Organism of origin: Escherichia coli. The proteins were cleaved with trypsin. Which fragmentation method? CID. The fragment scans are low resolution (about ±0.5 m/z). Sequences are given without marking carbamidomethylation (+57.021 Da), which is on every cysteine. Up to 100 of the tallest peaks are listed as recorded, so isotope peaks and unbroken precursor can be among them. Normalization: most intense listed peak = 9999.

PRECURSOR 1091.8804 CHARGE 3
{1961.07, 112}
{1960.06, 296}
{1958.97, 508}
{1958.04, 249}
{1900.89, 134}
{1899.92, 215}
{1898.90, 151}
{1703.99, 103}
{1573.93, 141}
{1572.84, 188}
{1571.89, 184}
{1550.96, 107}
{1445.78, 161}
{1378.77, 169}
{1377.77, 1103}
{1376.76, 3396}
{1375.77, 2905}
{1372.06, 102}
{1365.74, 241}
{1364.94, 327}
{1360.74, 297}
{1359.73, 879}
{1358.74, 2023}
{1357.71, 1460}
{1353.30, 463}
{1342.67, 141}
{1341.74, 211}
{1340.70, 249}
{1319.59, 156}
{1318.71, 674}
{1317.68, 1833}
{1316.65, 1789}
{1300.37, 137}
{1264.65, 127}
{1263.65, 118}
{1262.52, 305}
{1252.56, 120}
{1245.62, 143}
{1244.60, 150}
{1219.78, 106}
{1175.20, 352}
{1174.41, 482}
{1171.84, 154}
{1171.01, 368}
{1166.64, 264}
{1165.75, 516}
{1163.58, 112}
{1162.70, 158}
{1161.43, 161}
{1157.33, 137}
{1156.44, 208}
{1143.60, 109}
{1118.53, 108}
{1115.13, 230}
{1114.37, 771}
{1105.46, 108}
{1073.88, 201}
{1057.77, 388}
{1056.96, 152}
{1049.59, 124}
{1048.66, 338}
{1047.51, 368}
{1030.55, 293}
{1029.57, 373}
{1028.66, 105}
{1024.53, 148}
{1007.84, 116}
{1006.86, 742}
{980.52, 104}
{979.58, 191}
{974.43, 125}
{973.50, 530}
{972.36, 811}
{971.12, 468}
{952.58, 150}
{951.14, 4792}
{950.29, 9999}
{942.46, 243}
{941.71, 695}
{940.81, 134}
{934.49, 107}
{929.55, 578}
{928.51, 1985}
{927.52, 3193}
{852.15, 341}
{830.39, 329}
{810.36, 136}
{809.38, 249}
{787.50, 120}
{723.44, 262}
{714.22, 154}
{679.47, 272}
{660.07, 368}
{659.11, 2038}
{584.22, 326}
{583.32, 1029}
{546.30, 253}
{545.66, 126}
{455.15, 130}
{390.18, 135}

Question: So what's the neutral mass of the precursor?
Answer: M = (m/z − 1.00728) × 3 = 3272.619 Da.

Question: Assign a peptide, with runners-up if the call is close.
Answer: VAAGTGISNYINTIPVEEQPEYPGNLELER [98%]

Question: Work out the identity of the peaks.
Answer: 546.30: y4, 659.11: y11^2 or y5, 830.39: y7, 852.15: y14^2, 927.52: y8, 928.51: y8 M+1, 950.29: y16^2, 1006.86: y17^2, 1029.57: b11-H2O, 1047.51: b11, 1114.37: y19^2, 1174.41: b22^2, 1262.52: b13, 1263.65: b13 M+1, 1316.65: y11, 1317.68: y11 M+1, 1357.71: b14-H2O, 1358.74: b14-NH3, 1359.73: b14-NH3 M+1, 1364.94: b26^2, 1375.77: b14, 1958.04: b19

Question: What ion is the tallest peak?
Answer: It is y16^2 at m/z 950.29: the last 16 residues (PVEEQPEYPGNLELER), charge 2+.

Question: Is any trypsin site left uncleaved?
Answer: There are none.

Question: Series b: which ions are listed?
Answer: b11, b13, b14, b19, b22 and b26.

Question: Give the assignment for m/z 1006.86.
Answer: Assignment for m/z 1006.86: y17^2, i.e. the last 17 residues (IPVEEQPEYPGNLELER), charge 2+.